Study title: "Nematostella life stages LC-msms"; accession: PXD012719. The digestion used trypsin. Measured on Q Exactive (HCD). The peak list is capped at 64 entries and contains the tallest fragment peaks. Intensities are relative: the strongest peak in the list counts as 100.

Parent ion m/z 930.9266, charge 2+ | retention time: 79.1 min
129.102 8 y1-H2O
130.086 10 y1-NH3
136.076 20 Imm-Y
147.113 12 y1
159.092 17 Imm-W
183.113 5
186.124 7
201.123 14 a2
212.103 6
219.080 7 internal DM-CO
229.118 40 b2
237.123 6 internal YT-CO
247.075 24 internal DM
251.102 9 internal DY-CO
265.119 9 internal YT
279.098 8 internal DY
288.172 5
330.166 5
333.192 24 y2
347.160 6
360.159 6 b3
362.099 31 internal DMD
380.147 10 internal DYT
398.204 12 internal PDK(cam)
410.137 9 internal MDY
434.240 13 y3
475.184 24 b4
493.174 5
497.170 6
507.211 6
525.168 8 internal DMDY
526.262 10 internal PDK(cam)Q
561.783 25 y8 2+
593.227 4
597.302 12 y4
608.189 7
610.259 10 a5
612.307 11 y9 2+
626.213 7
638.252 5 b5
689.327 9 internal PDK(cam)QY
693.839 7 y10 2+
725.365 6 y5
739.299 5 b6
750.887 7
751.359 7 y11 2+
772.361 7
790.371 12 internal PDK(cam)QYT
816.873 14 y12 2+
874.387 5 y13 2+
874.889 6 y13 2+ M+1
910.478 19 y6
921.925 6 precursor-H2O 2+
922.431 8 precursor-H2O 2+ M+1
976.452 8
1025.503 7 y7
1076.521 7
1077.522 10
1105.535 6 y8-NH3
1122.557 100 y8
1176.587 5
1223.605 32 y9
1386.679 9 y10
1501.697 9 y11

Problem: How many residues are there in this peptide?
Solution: 14 residues long.

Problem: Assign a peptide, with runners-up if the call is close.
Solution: IDMDYTPDK(cam)QYTWK, probability 0.90

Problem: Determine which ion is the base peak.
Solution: You are looking at y8 at m/z 1122.557, which corresponds to the last 8 residues (PDKQYTWK), charge 1+.

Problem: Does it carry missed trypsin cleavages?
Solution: There are none.